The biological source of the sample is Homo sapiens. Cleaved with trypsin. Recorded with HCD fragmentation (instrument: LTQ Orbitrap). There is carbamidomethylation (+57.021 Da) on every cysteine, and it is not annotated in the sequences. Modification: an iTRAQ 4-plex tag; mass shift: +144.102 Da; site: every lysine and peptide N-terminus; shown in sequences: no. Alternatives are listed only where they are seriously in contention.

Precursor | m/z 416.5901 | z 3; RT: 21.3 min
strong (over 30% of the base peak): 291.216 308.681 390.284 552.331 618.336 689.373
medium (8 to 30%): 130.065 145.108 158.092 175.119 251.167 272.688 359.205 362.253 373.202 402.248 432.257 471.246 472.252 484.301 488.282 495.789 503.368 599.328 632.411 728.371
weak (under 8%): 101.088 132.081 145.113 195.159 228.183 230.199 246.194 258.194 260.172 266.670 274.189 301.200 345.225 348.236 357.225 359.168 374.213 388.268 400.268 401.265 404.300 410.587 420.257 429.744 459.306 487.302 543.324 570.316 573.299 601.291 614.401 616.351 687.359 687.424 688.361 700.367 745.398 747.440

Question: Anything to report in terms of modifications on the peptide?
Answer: No reportable modification.

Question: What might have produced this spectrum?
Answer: {"LSRDELVK": "99%"}

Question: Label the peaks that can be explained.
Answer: cleaved tag = 145.11 | a1 = 230.20 | b3++ = 251.17 | b1 = 258.19 | y1-NH3 = 274.19 | y1 = 291.22 | b4++ = 308.68 | b2 = 345.23 | internal SRD = 359.17 | b5++ = 373.20 | y2 = 390.28 | p-H2O+++ = 410.59 | b6++ = 429.74 | b3-NH3 = 484.30 | y7++ = 495.79 | y3 = 503.37 | b4-NH3 = 599.33 | y4-H2O = 614.40 | b4 = 616.35 | y4 = 632.41 | b5-NH3 = 728.37 | b5 = 745.40 | y5 = 747.44

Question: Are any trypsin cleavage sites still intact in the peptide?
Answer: 1 in total, after R3.

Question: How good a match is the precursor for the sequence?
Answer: The calculated value is m/z 416.5902, and the resulting error is -0.3 ppm.

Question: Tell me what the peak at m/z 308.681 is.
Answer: The peak at m/z 308.681 comes from b4++, that is, the first 4 residues (LSRD), charge 2+.